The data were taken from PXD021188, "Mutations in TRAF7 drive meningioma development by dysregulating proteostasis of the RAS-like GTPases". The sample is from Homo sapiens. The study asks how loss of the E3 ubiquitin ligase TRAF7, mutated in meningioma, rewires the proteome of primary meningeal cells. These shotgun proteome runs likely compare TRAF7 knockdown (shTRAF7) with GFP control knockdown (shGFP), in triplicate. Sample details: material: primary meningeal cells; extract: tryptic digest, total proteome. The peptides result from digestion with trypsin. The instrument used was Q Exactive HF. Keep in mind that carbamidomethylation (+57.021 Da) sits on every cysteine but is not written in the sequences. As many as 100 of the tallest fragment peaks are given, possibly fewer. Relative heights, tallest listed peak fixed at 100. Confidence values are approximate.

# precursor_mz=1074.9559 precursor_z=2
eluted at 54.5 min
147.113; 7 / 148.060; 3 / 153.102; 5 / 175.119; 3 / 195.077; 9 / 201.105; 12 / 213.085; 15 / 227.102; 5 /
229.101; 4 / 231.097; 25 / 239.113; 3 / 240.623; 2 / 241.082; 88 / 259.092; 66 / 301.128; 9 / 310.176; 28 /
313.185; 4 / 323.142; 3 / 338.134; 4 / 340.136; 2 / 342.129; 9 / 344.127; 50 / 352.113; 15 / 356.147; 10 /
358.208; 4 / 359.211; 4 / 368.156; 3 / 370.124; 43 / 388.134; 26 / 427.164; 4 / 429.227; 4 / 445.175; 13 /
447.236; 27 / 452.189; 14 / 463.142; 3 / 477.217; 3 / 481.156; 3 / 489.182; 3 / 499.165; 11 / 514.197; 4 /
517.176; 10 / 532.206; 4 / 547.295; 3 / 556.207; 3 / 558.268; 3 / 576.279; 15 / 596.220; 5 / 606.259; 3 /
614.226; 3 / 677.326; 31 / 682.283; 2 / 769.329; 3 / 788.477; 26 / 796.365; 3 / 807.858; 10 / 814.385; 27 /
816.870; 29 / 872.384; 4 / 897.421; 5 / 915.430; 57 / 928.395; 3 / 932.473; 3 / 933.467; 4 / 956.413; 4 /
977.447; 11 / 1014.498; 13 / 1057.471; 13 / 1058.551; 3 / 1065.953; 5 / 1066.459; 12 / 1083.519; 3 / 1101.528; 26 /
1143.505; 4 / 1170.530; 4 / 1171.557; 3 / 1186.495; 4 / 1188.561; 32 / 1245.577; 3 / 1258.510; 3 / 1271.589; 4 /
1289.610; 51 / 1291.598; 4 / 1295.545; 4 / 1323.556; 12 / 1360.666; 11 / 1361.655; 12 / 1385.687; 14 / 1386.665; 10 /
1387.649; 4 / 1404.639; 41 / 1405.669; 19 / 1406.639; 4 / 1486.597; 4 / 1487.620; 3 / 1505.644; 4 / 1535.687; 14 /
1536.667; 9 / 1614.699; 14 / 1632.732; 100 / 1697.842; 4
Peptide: EEEEPMDTSSVTHTEHYK, confident
Modifications: none; Intensity explained: 73%; Cleavages seen: 16 of 17; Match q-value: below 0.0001; Measured neutral mass: 2147.897 Da; Stretches of unproven order: none
Peak assignments:
y1+: 147.11
int. PM-CO: 201.11
int. EP: 227.10
int. PM: 229.10
a2+: 231.10
int. TH: 239.11
b2-H2O+: 241.08
b2+: 259.09
int. HY: 301.13
y2+: 310.18
int. EEP-H2O: 338.13
int. PMD: 344.13
int. EEP: 356.15
int. HTE: 368.16
b3-H2O+: 370.12
b3+: 388.13
y3-H2O+: 429.23
int. PMDT: 445.18
y3+: 447.24
a4+: 489.18
b4-H2O+: 499.17
b4+: 517.18
int. PMDTS: 532.21
y4-H2O+: 558.27
y4+: 576.28
b5-H2O+: 596.22
b5+: 614.23
y5+: 677.33
y6-H2O+: 796.37
y14-H2O++: 807.86
y6+: 814.39
y14++: 816.87
y15-H2O++: 872.38
y7-H2O+: 897.42
y7+: 915.43
y8+: 1014.50
precursor-H2O++: 1065.95
precursor-H2O++ isotope: 1066.46
y9-H2O+: 1083.52
y9+: 1101.53
y10+: 1188.56
y11-H2O+: 1271.59
y11+: 1289.61
y12+: 1404.64
y13+: 1535.69
y14+: 1632.73